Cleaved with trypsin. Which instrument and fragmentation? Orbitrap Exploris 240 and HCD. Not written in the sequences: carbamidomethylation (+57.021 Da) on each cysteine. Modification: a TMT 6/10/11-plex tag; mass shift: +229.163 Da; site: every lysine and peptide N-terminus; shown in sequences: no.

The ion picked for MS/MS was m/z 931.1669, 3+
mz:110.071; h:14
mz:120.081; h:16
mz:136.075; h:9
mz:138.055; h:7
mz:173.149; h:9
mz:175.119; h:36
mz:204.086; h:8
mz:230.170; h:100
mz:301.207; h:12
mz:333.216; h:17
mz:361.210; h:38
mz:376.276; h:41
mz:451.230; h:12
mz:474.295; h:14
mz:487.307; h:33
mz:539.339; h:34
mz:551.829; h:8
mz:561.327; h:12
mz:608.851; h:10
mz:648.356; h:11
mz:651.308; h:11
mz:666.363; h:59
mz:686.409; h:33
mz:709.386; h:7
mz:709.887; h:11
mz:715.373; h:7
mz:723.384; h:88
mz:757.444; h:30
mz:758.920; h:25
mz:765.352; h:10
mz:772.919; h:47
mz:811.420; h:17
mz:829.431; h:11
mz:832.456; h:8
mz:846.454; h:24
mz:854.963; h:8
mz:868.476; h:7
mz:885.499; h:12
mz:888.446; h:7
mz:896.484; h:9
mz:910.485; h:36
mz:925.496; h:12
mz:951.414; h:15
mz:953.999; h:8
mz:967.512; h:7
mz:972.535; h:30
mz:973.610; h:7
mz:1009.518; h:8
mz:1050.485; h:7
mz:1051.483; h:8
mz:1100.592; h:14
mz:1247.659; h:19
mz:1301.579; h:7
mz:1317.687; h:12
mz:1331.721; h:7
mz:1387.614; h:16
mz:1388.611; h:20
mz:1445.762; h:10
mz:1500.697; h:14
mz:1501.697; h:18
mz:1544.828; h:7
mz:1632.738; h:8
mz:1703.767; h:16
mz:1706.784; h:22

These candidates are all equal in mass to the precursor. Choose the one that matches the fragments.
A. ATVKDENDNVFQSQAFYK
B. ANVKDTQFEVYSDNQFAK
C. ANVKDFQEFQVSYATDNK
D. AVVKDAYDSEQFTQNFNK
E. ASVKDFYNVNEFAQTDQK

The answer is A. Compare the matched b and y ions: 22 for A, 3 for B, 2 for C, 2 for D and 4 for E.

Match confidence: 99%
Fragment ions: {"376.28": "y1", "539.34": "y2", "686.41": "y3", "757.44": "y4", "885.50": "y5", "972.54": "y6", "1100.59": "y7", "1247.66": "y8", "301.21": "b1", "973.61": "b5", "487.31": "b5(2+)", "551.83": "b6(2+)", "608.85": "b7(2+)", "1331.72": "b8", "666.36": "b8(2+)", "1445.76": "b9", "723.38": "b9(2+)", "1544.83": "b10", "772.92": "b10(2+)", "846.45": "b11(2+)", "910.49": "b12(2+)", "954.00": "b13(2+)", "868.48": "y5-NH3", "1009.52": "b14-NH3(2+)", "925.50": "parent-NH3(3+)", "120.08": "imm F", "136.08": "imm Y", "230.17": "cleaved tag"}
Likely co-fragmented peptide: MISSYVGENAEFER, charge 2, m/z 930.95; its peaks: y1 175.12, y3 451.23, b2 474.30, b3 561.33, b4 648.36, y5 651.31, y6 765.35, b5 811.42, y8 951.41, b7 967.51, y9 1050.49, y12 1387.61, y13 1500.70